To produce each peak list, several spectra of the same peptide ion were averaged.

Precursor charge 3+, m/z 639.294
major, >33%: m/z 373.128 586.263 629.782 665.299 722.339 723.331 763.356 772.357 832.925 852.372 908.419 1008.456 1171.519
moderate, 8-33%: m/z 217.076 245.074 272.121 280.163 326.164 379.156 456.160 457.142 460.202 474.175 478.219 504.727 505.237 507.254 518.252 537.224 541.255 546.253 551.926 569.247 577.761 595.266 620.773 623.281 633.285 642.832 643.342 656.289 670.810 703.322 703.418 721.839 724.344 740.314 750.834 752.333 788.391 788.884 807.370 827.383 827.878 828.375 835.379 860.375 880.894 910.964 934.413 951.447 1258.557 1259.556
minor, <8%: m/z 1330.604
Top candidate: DEQTLASYGVETDHTIH
Posterior probability: 99%
Intensity explained: 63%
Order not shown by the fragments: D1-E2, T12-D13, H14-I16
Annotation: 507.254 -> y4; 723.331 -> y6; 852.372 -> y7; 951.447 -> y8; 1008.456 -> y9; 504.727 -> y9^2; 1171.519 -> y10; 586.263 -> y10^2; 1258.557 -> y11; 629.782 -> y11^2; 665.299 -> y12^2; 721.839 -> y13^2; 772.357 -> y14^2; 245.074 -> b2; 373.128 -> b3; 474.175 -> b4; 880.894 -> b16^2; 620.773 -> y11-H2O^2; 656.289 -> y12-H2O^2; 763.356 -> y14-H2O^2; 827.383 -> y15-H2O^2; 827.878 -> y15-NH3^2; 456.160 -> b4-H2O; 457.142 -> b4-NH3; 569.247 -> b5-H2O; 217.076 -> a2; 633.285 -> precursor-H2O^3; 379.156 -> int ASYG; 505.237 -> y9^2+i; 722.339 -> y13^2+i; 724.344 -> y6+i; 828.375 -> y15-NH3^2+i; 1259.556 -> y11+i

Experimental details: The sample was taken from Zea mays. Peptides were fragmented with CID.